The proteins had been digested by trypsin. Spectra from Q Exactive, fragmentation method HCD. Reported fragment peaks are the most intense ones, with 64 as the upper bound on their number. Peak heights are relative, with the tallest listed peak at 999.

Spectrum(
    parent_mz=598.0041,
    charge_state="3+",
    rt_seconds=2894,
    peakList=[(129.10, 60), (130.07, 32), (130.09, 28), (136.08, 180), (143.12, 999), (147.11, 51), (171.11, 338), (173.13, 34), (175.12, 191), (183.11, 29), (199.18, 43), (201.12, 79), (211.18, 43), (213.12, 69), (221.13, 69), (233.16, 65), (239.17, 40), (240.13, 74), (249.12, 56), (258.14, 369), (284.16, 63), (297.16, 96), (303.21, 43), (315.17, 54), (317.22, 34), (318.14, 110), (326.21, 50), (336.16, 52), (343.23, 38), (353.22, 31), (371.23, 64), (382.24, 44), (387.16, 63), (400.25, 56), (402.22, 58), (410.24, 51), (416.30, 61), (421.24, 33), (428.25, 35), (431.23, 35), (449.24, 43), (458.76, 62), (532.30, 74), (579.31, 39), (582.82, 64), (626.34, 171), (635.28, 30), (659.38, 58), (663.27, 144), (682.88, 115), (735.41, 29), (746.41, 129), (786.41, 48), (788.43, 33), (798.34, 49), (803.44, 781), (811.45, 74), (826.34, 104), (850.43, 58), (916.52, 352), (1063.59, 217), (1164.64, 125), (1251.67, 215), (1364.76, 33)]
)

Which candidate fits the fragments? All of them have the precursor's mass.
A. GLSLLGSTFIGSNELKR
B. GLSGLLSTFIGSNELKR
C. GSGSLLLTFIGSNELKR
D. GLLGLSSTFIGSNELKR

B

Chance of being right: 0.99
Assignments: 143.12 a2, 171.11 b2, 173.13 LS-CO internal, 175.12 y1, 183.11 LS-H2O internal, 201.12 LS internal, 221.13 TF-CO internal, 240.13 b3-H2O, 249.12 TF internal, 258.14 b3, 297.16 b4-H2O, 303.21 y2, 315.17 b4, 318.14 STF-H2O internal, 336.16 STF internal, 353.22 ELK-H2O internal, 371.23 ELK internal, 400.25 a5, 402.22 y7^2, 410.24 b5-H2O, 416.30 y3, 428.25 b5, 449.24 LSTF internal, 458.76 y8^2, 532.30 y9^2, 582.82 y10^2, 626.34 y11^2, 659.38 y5, 682.88 y12^2, 746.41 y6, 786.41 y7-NH3, 803.44 y7, 811.45 y15^2, 916.52 y8, 1063.59 y9, 1164.64 y10, 1251.67 y11, 1364.76 y12
Further peaks fit a co-eluting peptide: RDDFEYIDGVFDAVK/3 at m/z 596.95, with 147.11 y1, 317.22 y3, 387.16 b3, 579.31 y5, 663.27 b5, 735.41 y7, 826.34 b6, 850.43 y8